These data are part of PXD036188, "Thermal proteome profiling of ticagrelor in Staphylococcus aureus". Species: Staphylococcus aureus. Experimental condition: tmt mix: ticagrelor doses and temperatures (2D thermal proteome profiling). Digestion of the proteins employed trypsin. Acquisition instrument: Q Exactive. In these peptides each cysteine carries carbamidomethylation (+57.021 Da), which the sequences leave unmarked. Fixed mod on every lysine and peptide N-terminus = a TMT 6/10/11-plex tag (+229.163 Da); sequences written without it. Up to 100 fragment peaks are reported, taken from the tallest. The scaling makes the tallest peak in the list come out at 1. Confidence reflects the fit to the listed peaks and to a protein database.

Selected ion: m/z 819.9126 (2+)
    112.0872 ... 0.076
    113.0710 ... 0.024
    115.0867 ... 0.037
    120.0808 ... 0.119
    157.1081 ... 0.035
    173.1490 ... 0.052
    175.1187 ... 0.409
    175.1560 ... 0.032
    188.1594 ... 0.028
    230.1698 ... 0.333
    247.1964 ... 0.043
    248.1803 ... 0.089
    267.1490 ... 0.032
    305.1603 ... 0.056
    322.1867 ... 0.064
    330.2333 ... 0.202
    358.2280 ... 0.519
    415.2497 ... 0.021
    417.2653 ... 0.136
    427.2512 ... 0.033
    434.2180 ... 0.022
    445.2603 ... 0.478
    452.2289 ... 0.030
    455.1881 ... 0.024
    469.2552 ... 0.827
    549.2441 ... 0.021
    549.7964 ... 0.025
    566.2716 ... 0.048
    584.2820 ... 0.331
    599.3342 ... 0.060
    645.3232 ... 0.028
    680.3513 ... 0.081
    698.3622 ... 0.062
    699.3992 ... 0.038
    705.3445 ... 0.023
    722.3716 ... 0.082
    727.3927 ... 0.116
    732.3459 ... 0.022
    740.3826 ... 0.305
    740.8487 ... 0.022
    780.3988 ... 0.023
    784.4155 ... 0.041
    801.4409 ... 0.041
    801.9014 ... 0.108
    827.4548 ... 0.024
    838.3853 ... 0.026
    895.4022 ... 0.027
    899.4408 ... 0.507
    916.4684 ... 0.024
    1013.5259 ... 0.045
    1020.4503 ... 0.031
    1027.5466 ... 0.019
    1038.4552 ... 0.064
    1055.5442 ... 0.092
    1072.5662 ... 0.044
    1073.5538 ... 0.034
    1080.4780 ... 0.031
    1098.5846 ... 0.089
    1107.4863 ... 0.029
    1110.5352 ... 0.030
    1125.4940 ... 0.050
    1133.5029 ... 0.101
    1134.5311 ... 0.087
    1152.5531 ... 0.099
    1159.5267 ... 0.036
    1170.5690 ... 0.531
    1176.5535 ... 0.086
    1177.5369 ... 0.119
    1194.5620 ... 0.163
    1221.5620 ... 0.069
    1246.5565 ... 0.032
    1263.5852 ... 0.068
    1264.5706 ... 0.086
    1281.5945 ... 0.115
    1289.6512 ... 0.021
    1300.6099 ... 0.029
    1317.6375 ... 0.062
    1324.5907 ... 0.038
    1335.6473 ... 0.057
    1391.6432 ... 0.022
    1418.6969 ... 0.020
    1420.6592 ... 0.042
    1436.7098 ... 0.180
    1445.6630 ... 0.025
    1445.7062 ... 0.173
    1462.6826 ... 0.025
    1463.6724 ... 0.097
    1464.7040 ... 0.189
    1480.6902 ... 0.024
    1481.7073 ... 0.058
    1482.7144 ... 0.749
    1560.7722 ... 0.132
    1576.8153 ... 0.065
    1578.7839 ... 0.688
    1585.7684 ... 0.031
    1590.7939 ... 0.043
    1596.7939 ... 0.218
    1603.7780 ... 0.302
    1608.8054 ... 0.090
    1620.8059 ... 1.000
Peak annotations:
175.1187 y1
322.1867 y2
469.2552 y3
584.2820 y4
740.3826 y5
1194.5620 y10
1281.5945 y11
358.2280 b1
445.2603 b2
599.3342 b4
727.3927 b5
784.4155 b6
899.4408 b7
1055.5442 b8
1170.5690 b9
1317.6375 b10
1464.7040 b11
157.1081 y1-H2O
305.1603 y2-NH3
452.2289 y3-NH3
566.2716 y4-H2O
722.3716 y5-H2O
838.3853 y6-NH3
895.4022 y7-NH3
1080.4780 y9-NH3
1176.5535 y10-H2O
1177.5369 y10-NH3
1263.5852 y11-H2O
1264.5706 y11-NH3
427.2512 b2-H2O
1152.5531 b9-H2O
1300.6099 b10-NH3
330.2333 a1
417.2653 a2
699.3992 a5
1027.5466 a8
1436.7098 a11
455.1881 int PGQGD
112.0872 immonium R-NH3
120.0808 immonium F
230.1698 tag ion
Suggested sequence: QSPGQGDRDFFR
Reliability: 99%
Backbone bonds with an ion: 10 of 11 | Measured neutral mass: 1637.811 Da | Order not shown by the fragments: P3-G4